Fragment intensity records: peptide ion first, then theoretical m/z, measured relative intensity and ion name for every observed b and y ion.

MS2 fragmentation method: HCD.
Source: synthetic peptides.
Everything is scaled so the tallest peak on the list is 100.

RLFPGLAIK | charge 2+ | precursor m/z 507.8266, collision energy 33
    (147.113, 38) [y1]
    (260.197, 19) [y2]
    (270.192, 1) [b2]
    (286.171, 2) [b5^2+]
    (331.234, 7) [y3]
    (342.713, 5) [b6^2+]
    (378.232, 3) [b7^2+]
    (417.261, 5) [b3]
    (444.318, 1) [y4]
    (501.340, 1) [y5]
    (571.335, 30) [b5]
    (598.392, 6) [y6]
    (684.419, 46) [b6]
    (745.461, 2) [y7]
    (755.456, 100) [b7]
    (858.545, 1) [y8]
    (868.540, 28) [b8]

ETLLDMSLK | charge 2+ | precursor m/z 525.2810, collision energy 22
    (147.113, 8) [y1]
    (231.098, 11) [b2]
    (260.197, 4) [y2]
    (344.182, 4) [b3]
    (347.229, 13) [y3]
    (353.694, 4) [y6^2+]
    (410.236, 21) [y7^2+]
    (457.266, 1) [b4]
    (460.760, 3) [y8^2+]
    (478.269, 23) [y4]
    (572.293, 1) [b5]
    (593.296, 100) [y5]
    (706.380, 50) [y6]
    (819.464, 25) [y7]
    (920.512, 2) [y8]

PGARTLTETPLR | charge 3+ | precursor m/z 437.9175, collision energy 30
    (155.081, 5) [b2]
    (175.119, 12) [y1]
    (193.132, 6) [y3^2+]
    (226.119, 2) [b3]
    (242.137, 1) [b5^2+]
    (243.655, 3) [y4^2+]
    (288.203, 3) [y2]
    (298.679, 7) [b6^2+]
    (349.203, 6) [b7^2+]
    (358.701, 3) [y6^2+]
    (385.256, 28) [y3]
    (413.725, 15) [b8^2+]
    (464.248, 9) [b9^2+]
    (483.267, 2) [b5]
    (486.303, 18) [y4]
    (579.336, 13) [y10^2+]
    (596.352, 6) [b6]
    (607.846, 100) [y11^2+]
    (697.399, 5) [b7]
    (716.394, 8) [y6]
    (826.442, 8) [b8]
    (927.489, 3) [b9]

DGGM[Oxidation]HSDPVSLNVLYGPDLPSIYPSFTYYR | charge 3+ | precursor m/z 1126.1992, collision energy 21
    (613.759, 41) [b12^2+]
    (663.293, 60) [b13^2+]
    (697.343, 45) [y11^2+]
    (716.230, 10) [b7]
    (719.835, 34) [b14^2+]
    (753.885, 8) [y12^2+]
    (801.367, 28) [b15^2+]
    (829.878, 14) [b16^2+]
    (859.925, 33) [y14^2+]
    (888.436, 42) [y15^2+]
    (912.352, 16) [b9]
    (933.446, 65) [y7]
    (935.917, 18) [b18^2+]
    (992.459, 62) [b19^2+]
    (1026.509, 9) [y17^2+]
    (1096.510, 60) [y8]
    (1112.468, 9) [b11]
    (1222.576, 14) [b23^2+]
    (1296.626, 9) [y10]
    (1393.679, 100) [y11]
    (1438.663, 27) [b14]
    (1601.726, 33) [b15]
    (1601.739, 33) [b29^2+]
    (1658.748, 17) [b16]

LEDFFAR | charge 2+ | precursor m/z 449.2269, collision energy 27
    (175.119, 5) [y1]
    (243.134, 24) [b2]
    (246.156, 5) [y2]
    (270.650, 1) [y4^2+]
    (358.161, 7) [b3]
    (393.224, 10) [y3]
    (505.229, 1) [b4]
    (540.293, 23) [y4]
    (652.298, 1) [b5]
    (655.320, 100) [y5]
    (784.362, 42) [y6]

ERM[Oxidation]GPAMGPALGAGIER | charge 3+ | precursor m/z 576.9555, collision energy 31
    (175.119, 16) [y1]
    (209.126, 1) [y3^2+]
    (286.151, 2) [b2]
    (294.134, 1) [b5^2+]
    (304.162, 2) [y2]
    (329.652, 2) [b6^2+]
    (358.208, 2) [y7^2+]
    (395.173, 1) [b7^2+]
    (417.246, 5) [y3]
    (423.683, 8) [b8^2+]
    (442.253, 17) [y9^2+]
    (470.764, 3) [y10^2+]
    (472.210, 9) [b9^2+]
    (474.267, 18) [y4]
    (490.208, 2) [b4]
    (507.728, 9) [b10^2+]
    (545.304, 17) [y5]
    (564.270, 3) [b11^2+]
    (592.781, 2) [b12^2+]
    (602.326, 100) [y6]
    (658.298, 11) [b6]
    (715.410, 32) [y7]
    (786.447, 16) [y8]
    (789.338, 12) [b7]
    (846.360, 23) [b8]
    (883.500, 12) [y9]
    (940.521, 9) [y10]
    (1014.450, 11) [b10]

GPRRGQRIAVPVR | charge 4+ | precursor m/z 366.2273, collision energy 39
    (155.081, 2) [b2]
    (175.119, 71) [y1]
    (186.124, 17) [y3^2+]
    (234.146, 2) [b4^2+]
    (262.656, 3) [b5^2+]
    (270.160, 12) [b7^3+]
    (274.187, 28) [y2]
    (307.854, 6) [b8^3+]
    (311.183, 2) [b3]
    (326.686, 5) [b6^2+]
    (331.534, 17) [b9^3+]
    (364.556, 8) [b10^3+]
    (371.240, 100) [y3]
    (384.576, 2) [y10^3+]
    (396.907, 5) [b11^3+]
    (404.736, 7) [b7^2+]
    (405.769, 1) [y7^2+]
    (429.930, 1) [b12^3+]
    (461.278, 4) [b8^2+]
    (467.284, 3) [b4]
    (469.798, 2) [y8^2+]
    (470.309, 8) [y4]
    (496.797, 8) [b9^2+]
    (498.309, 4) [y9^2+]
    (541.346, 9) [y5]
    (546.331, 3) [b10^2+]
    (652.364, 3) [b6]
    (654.430, 3) [y6]

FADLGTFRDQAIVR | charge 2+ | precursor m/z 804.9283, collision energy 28
    (175.119, 14) [y1]
    (219.113, 1) [b2]
    (274.187, 2) [y2]
    (334.140, 6) [b3]
    (586.367, 22) [y5]
    (638.362, 100) [y11^2+]
    (668.338, 2) [b12^2+]
    (695.875, 5) [y12^2+]
    (701.394, 2) [y6]
    (1023.489, 16) [b9]
    (1222.585, 1) [b11]
    (1335.669, 3) [b12]
    (1434.738, 8) [b13]